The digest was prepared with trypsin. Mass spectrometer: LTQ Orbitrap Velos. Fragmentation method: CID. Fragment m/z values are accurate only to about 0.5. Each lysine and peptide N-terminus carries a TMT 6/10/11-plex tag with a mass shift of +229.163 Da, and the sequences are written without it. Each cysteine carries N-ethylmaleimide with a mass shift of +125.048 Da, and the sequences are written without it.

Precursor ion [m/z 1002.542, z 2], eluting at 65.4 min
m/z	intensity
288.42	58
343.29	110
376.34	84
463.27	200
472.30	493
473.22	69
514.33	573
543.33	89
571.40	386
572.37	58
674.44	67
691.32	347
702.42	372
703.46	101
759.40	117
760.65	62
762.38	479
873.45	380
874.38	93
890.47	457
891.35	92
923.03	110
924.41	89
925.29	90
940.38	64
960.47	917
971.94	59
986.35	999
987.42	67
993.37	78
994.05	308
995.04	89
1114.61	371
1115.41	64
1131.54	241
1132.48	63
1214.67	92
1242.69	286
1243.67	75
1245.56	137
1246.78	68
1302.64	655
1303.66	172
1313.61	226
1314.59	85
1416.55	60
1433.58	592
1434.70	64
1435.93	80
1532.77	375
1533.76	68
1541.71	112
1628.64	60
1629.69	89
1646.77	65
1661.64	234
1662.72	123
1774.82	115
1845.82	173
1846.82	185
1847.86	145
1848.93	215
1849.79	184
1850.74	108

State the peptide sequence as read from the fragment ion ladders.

Precursor neutral mass is 2003.069 Da (m/z 1002.542, charge state 2+).

y ladder from the C-terminus, baseline water + proton = 19.018:
y1 376.34: +357.32 = K(+229.16)
y2 463.27: +86.93 = S
y3 691.32: +228.05 = C(+125.05)
y4 762.38: +71.06 = A
y5 890.47: +128.09 = Q
y7 1131.54: +241.07 = possibly L/I + Q
y8 1245.56: +114.02 = N
y9 1302.64: +57.08 = G
y10 1433.58: +130.94 = M
y11 1532.77: +99.19 = V
The whole peptide (MH+) lies 471.31 above the last y ion, matching possibly E + L/I, or N + Q, after taking off the terminal +229.16

b ions, from the N-terminus, starting at a proton (1.007):
b1 343.29: +342.28 = L/I with the terminal +229.16
b2 472.30: +129.01 = E
b3 571.40: +99.10 = V
b4 702.42: +131.02 = M
b5 759.40: +56.98 = G
b6 873.45: +114.05 = N
b8 1114.61: +241.16 = possibly L/I + Q
b9 1242.69: +128.08 = Q
b10 1313.61: +70.92 = A
b11 1541.71: +228.10 = C(+125.05)
b12 1628.64: +86.93 = S
Delta mass, final b ion to full peptide (MH+ minus water): 357.43 = K(+229.16)

Result: LEVMGN[241.16]QACSK, incomplete where a mass is shown. Any L could be I.

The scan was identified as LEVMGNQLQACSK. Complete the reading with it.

Gap 241.16 -> QL (241.143)
Peptide mass: 2003.059 Da (calculated).

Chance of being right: 0.99
Interpreted peaks:
376.34	y1
463.27	y2
691.32	y3
762.38	y4
890.47	y5
1131.54	y7
1245.56	y8
1302.64	y9
1433.58	y10
1532.77	y11
343.29	b1
472.30	b2
571.40	b3
702.42	b4
759.40	b5
873.45	b6
1114.61	b8
1242.69	b9
1313.61	b10
1541.71	b11
1628.64	b12
1416.55	y10-NH3
543.33	a3
674.44	a4
1214.67	a9
993.37	precursor-H2O++
473.22	b2 M+1
572.37	b3 M+1
703.46	b4 M+1
874.38	b6 M+1
891.35	y5 M+1
1132.48	y7 M+1
1243.67	b9 M+1
1303.66	y9 M+1
1314.59	b10 M+1
1434.70	y10 M+1
1533.76	y11 M+1